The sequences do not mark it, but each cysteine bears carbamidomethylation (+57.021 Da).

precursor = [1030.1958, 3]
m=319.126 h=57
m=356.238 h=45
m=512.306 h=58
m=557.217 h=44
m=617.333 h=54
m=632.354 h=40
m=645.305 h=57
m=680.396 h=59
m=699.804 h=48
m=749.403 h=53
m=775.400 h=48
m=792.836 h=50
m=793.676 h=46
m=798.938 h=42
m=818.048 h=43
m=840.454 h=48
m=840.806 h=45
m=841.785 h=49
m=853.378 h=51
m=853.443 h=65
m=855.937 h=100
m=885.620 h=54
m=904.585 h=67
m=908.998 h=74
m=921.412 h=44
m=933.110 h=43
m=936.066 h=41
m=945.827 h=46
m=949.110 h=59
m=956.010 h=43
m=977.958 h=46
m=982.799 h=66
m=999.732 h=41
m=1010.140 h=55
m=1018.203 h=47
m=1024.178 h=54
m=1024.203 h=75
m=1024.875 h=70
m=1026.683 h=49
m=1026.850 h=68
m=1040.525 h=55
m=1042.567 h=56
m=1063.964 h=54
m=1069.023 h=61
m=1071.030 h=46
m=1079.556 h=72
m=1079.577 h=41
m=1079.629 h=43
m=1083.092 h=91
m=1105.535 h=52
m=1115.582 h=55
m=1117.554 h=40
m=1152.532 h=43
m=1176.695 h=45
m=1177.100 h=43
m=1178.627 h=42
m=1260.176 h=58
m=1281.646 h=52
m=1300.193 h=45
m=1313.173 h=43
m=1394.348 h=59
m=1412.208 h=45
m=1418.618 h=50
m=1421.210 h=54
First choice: [-17.0265]-QLQGCPWAPGPAPCLLPQLELHPGLLDK [0.60]
Measured neutral mass: 3087.566 Da
Peaks accounted for: 680.396 -> y(12)++, 853.378 -> b(7), 1024.203 -> precursor-H2O+++, 1083.092 -> y(20)++, 1260.176 -> y(23)++

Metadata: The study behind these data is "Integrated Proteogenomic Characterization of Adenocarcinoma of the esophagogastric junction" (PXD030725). The sample originates from Homo sapiens. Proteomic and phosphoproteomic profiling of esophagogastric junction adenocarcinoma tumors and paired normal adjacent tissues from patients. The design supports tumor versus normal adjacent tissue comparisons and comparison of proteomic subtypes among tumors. Sample conditions: material: esophagogastric junction tissue. The protein sample was treated with trypsin for digestion. The data come from autoflex.